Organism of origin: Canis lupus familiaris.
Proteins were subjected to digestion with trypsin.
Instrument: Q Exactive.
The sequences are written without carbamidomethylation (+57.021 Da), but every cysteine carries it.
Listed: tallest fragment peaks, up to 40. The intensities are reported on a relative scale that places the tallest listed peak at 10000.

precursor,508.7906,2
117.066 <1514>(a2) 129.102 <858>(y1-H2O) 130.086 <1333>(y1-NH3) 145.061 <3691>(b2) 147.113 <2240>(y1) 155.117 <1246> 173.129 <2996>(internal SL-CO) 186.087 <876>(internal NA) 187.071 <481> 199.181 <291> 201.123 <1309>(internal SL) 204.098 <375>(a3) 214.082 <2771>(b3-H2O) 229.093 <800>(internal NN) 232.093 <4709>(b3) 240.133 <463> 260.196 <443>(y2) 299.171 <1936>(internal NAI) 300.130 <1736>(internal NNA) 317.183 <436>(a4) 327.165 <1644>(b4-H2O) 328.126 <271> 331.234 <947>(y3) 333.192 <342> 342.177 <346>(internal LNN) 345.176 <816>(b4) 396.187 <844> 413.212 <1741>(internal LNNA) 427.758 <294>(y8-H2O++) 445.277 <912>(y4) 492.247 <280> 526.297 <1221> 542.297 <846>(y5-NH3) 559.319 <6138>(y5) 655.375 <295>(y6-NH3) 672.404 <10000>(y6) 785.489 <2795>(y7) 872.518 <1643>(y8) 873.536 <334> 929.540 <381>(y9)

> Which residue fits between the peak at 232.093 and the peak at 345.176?
The separation is 113.083, consistent with leucine or isoleucine (L/I) at residue mass 113.084.

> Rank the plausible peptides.
SGSLLNNAIK
Conf.: 0.99

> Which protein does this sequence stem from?
Alpha-2-macroglobulin (A2M, A0A8C0PDB0), residues 1084 to 1093 (shared; other genes: 11).

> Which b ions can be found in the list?
b2, b3 and b4.